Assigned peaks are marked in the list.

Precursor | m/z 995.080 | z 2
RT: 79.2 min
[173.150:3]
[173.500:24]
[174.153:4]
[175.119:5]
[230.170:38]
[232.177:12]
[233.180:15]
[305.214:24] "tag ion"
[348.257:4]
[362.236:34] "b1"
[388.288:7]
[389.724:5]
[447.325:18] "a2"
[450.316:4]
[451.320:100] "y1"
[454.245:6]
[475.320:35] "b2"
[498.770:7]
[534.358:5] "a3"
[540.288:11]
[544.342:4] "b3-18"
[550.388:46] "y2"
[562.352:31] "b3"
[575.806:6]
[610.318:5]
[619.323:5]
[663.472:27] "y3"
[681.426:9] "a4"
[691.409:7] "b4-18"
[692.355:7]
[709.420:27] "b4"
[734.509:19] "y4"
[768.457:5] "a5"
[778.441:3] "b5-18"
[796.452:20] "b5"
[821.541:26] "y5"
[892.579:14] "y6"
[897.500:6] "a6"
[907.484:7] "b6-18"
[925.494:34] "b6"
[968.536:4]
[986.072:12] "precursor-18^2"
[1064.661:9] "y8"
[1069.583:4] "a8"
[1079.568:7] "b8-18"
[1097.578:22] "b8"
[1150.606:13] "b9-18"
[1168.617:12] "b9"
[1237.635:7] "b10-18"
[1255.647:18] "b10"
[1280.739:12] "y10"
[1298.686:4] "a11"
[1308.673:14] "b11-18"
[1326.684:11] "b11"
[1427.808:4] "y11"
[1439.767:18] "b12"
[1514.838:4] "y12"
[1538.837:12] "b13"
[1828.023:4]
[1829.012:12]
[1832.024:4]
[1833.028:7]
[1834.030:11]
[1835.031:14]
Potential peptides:
- (+304.21)-GLSFSEATASALVK(+304.21), probability 99%
Elemental formula: C77[13C]14H151N17[15N]4O27
Calculated monoisotopic mass: 1988.1439 Da
Backbone bonds with an ion: 12 of 13
Taxon: Rattus norvegicus
Order not shown by the fragments: A7-T8

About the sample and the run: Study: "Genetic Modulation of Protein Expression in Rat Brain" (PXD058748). Species of origin: Rattus norvegicus. Sample details: material: whole brain. Proteolysis: trypsin. Measured on Orbitrap Fusion (HCD).